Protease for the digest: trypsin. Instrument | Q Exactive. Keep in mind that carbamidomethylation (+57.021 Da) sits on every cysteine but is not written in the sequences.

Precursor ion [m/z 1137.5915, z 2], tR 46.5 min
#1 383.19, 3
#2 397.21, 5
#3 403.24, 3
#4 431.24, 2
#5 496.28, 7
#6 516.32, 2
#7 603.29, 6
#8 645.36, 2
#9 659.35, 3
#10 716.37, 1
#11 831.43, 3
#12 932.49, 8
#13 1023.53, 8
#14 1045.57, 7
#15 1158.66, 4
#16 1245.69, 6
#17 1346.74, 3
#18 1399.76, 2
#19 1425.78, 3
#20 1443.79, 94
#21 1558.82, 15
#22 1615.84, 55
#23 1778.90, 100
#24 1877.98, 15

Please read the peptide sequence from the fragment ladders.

The 2+ precursor at m/z 1137.5915 corresponds to a neutral mass of 2273.168 Da.

Stepping through the y ions from the C-terminus, beginning from water plus a proton (19.018):
y? 516.32: +497.30 = a stretch of undetermined residues
y? 645.36: +129.04 = E
y? 831.43: +186.07 = W
y? 932.49: +101.06 = T
y? 1045.57: +113.08 = L/I
y? 1158.66: +113.09 = L/I
y? 1245.69: +87.03 = S
y? 1346.74: +101.05 = T
y? 1443.79: +97.05 = P
y? 1558.82: +115.03 = D
y? 1615.84: +57.02 = G
y? 1778.90: +163.06 = Y
y? 1877.98: +99.08 = V
Last y -> MH+ (whole peptide): 396.20 = a stretch of undetermined residues

Reading from the N-terminal end, the b series starts at a proton (1.007):
b? 397.21: +396.20 = a stretch of undetermined residues
b? 496.28: +99.07 = V
b? 659.35: +163.07 = Y
b? 716.37: +57.02 = G

Reading, N- to C-terminus: [gap 396.20]VYGDPTSLLTWE[gap 497.30] (unresolved stretches are given as masses). L = Leu or Ile.

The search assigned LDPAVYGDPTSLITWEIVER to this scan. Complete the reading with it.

The gap of 396.20 is LDPA, calculated 396.201.
The gap of 497.30 is IVER, calculated 497.296.
The whole peptide comes to 2273.158 Da, against 2273.168 measured.

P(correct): 99%
Peak identities: {"y4": 516.32, "y5": 645.36, "y6": 831.43, "y7": 932.49, "y8": 1045.57, "y9": 1158.66, "y10": 1245.69, "y11": 1346.74, "y12": 1443.79, "y13": 1558.82, "y14": 1615.84, "y15": 1778.90, "y16": 1877.98, "y18(2+)": 1023.53, "b4": 397.21, "b5": 496.28, "b6": 659.35, "b7": 716.37, "y12-H2O": 1425.78}